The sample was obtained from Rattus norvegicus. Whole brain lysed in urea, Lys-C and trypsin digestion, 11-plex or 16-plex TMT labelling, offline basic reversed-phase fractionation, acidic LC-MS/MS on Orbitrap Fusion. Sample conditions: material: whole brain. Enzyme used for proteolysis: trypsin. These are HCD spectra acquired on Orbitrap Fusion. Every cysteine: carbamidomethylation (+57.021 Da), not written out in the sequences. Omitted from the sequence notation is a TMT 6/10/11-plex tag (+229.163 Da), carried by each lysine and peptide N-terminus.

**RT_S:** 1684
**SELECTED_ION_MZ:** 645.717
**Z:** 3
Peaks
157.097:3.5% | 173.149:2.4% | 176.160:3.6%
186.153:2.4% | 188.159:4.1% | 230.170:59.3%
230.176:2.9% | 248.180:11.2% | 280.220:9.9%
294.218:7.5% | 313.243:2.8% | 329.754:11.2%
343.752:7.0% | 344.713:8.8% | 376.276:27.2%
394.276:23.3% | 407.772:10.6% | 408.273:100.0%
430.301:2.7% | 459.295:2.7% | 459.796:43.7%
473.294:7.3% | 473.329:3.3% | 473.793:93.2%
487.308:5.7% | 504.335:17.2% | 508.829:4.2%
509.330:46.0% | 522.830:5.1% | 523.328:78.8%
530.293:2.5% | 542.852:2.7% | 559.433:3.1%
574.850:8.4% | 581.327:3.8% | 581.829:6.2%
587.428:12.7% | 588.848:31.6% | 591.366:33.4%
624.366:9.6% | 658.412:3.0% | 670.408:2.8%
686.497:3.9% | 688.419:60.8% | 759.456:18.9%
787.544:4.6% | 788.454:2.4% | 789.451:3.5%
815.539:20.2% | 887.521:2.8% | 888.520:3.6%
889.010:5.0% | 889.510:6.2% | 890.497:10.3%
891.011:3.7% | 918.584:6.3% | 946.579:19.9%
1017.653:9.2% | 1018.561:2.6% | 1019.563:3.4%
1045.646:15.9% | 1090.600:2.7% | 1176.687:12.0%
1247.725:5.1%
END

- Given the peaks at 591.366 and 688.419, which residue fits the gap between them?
  The two peaks differ by 97.053; this matches proline (P), residue mass 97.053.

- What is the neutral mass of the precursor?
  The neutral mass is 1934.129 Da, from (m/z − 1.00728) × 3.

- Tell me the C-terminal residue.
  K (lysine).

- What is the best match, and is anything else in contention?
  KVEMVMAPSQK
Probability: 0.99

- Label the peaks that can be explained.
    376.276 y1
  504.335 y2
  591.366 y3
  688.419 y4
  344.713 y4++
  759.456 y5
  890.497 y6
  587.428 b1
  294.218 b1++
  686.497 b2
  343.752 b2++
  815.539 b3
  408.273 b3++
  946.579 b4
  473.793 b4++
  1045.646 b5
  523.328 b5++
  1176.687 b6
  588.848 b6++
  1247.725 b7
  624.366 b7++
  487.308 y2-NH3
  670.408 y4-H2O
  559.433 a1
  787.544 a3
  918.584 a4
  1017.653 a5
  230.170 tag ion

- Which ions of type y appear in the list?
  y1, y2, y3, y4, y5 and y6.

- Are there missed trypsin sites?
  1 (after K1).